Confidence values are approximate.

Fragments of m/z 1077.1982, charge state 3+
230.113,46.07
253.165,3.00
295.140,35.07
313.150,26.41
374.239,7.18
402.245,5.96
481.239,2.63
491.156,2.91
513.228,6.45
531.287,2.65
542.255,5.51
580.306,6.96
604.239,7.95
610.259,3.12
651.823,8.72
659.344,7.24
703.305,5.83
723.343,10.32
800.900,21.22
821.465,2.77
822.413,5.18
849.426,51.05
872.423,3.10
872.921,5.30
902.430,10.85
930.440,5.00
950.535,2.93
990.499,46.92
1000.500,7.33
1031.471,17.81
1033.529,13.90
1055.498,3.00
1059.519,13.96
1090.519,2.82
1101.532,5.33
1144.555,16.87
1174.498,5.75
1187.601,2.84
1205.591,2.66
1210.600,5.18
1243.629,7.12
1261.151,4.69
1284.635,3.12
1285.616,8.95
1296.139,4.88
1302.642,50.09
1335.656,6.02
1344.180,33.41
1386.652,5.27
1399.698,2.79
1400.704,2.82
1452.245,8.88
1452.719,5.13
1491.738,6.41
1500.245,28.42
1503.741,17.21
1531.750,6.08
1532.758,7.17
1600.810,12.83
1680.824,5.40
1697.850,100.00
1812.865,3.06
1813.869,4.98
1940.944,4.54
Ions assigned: 230.113 = b2; 295.140 = QPS-H2O internal; 313.150 = QPS internal; 402.245 = y3; 481.239 = PSQPA internal; 531.287 = y4; 542.255 = b5; 580.306 = PSQPAV internal; 659.344 = y5; 800.900 = y13^2; 849.426 = y14^2; 902.430 = y7; 1000.500 = y26^3; 1031.471 = y8; 1033.529 = b10-NH3; 1144.555 = y9; 1210.600 = y20^2; 1243.629 = y10; 1285.616 = b23^2; 1335.656 = y23-NH3^2; 1344.180 = y23^2; 1399.698 = b13-NH3; 1400.704 = b13-NH3 isotope; 1491.738 = y26-NH3^2; 1500.245 = y26^2; 1503.741 = y12; 1531.750 = b14; 1532.758 = b14 isotope; 1680.824 = y14-NH3; 1697.850 = y14; 1812.865 = y15; 1813.869 = y15 isotope; 1940.944 = y16
Best hit: TQPSQPAVLQTHQDPPPYVIENEQENLR selected as M+1
Probability correct: 90%
Runners-up: none in contention
PTMs: none
Elemental formula: C140H218N40O48

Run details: The sample originates from Nematostella vectensis. The protein sample was treated with trypsin for digestion. Acquisition: HCD on Q Exactive.